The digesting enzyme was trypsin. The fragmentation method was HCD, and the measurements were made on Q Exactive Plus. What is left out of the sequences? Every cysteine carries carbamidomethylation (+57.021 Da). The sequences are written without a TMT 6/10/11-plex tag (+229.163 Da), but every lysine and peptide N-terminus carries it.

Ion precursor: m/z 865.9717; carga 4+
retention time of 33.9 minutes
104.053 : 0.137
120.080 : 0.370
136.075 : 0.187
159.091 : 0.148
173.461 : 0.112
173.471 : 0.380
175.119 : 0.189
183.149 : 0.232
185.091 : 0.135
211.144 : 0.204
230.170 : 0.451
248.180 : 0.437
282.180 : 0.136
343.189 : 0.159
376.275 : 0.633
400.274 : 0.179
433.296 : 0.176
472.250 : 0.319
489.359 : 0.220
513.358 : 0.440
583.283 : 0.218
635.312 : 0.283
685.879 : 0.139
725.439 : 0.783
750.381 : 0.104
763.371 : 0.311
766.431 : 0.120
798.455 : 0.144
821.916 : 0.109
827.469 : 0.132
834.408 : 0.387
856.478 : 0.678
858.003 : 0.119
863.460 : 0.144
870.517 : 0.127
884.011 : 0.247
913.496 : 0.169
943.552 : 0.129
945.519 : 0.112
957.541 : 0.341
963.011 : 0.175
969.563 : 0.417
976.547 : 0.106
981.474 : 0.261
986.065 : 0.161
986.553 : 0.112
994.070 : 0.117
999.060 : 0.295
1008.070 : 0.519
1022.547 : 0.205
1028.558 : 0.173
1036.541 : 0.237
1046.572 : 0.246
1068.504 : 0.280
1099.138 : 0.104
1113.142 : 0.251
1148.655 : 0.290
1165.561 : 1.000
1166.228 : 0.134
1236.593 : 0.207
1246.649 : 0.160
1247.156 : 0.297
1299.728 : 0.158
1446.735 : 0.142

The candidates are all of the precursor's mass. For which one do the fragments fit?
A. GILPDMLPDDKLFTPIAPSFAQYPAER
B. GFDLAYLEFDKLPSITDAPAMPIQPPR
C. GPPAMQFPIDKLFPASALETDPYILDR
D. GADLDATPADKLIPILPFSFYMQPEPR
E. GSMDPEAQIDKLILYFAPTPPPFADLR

Answer: A

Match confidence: almost certain
Identified fragments:
m/z 1165.561: y10
m/z 725.439: b5
m/z 856.478: b6
m/z 1008.070: b14++
m/z 230.170: intact tag
m/z 513.358: b3
m/z 969.563: b7
m/z 834.408: y7
m/z 120.080: F immonium
m/z 957.541: b13++
m/z 472.250: y4
m/z 763.371: y6
m/z 1247.156: y20++ 13C
m/z 999.060: b14-H2O++
m/z 1148.655: b17++
m/z 635.312: y5
m/z 1068.504: y9
m/z 981.474: y8
m/z 1113.142: b16++
m/z 884.011: b12++
m/z 183.149: internal-LP-CO
m/z 583.283: y10++
m/z 1236.593: y11
m/z 211.144: internal-LP
m/z 175.119: y1
m/z 136.075: Y immonium
m/z 400.274: b2
m/z 1246.649: y20++
m/z 798.455: internal-PDDKL
m/z 1446.735: y13
m/z 104.053: M immonium
m/z 282.180: internal-PIA
m/z 185.091: internal-PS
m/z 827.469: b11++
m/z 945.519: internal-PDDKLF